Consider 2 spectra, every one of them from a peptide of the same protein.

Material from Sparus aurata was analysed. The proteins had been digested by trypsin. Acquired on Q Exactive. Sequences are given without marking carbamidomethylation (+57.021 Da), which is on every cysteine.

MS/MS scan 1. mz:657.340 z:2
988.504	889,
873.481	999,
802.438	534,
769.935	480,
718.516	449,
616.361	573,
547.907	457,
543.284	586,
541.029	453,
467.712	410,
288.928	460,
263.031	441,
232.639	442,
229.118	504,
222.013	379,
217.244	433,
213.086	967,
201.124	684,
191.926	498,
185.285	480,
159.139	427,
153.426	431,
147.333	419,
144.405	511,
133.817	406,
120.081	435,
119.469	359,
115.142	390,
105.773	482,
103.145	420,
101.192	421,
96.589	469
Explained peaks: 201.124: a2, 229.118: b2, 543.284: y9++, 616.361: y5, 802.438: y6, 873.481: y7, 988.504: y8
Proposed peptide: LDPDAWIQVEK, secure, 99%

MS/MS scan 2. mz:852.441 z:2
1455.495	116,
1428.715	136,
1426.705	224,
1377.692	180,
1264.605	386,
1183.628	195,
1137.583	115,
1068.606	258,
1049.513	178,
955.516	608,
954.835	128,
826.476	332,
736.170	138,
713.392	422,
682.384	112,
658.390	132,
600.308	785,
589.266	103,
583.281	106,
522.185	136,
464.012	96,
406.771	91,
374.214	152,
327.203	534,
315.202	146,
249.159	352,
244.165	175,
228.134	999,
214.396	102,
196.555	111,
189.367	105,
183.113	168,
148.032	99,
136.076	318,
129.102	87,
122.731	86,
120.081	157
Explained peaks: 120.081: F immonium, 129.102: y1-H2O, 228.134: b2, 244.165: y2, 315.202: y3, 327.203: b3, 1049.513: y9, 1264.605: y11, 1377.692: y12
Proposed peptide: LNVISQDEFETLAPK, probable, 90%

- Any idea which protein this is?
  La ribonucleoprotein 1B (larp1b, A0A671XEP1).

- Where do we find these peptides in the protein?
  LDPDAWIQVEK (541-551), LNVISQDEFETLAPK (717-731).

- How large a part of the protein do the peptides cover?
  The peptides include 26 of the 1107 residues of the protein (2%).